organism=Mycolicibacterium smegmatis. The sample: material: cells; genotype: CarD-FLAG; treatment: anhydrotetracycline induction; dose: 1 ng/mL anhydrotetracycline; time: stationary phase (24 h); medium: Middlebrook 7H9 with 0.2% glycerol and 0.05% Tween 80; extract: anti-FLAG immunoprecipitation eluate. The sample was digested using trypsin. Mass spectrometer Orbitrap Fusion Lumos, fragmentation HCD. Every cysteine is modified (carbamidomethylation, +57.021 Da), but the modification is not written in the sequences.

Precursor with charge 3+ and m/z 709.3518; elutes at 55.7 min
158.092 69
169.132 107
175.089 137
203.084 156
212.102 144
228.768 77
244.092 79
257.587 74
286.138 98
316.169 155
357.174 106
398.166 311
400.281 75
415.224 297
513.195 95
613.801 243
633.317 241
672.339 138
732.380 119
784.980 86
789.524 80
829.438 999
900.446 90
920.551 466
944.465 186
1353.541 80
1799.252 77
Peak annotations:
ion	m/z
y5+	633.317
y6+ +V	732.380
y7+ +P	829.438
y7++	415.224
y8+ +D	944.465
y11++ +PNA	613.801
b2+ +AM	203.084
b3+ +I	316.169
b7+	672.339
b9+ +ID	900.446
y1-NH3+	158.092
a2+	175.089
int. PN	212.102
int. DGA	244.092
int. LDG	286.138
int. LDGA	357.174
int. DPNA	398.166
Matches:
#1 AMILDGAIDPNADPVEESIR [90%]
Modifications: none; Formula: C90H148N24O33S; Precursor error: -1.2 ppm; Cleavages seen: 8 of 19; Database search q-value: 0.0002; Species: Mycolicibacterium smegmatis; Residues whose order the peaks leave open: A1-M2, L4-A7, I8-D9, P10-A12, E16-R20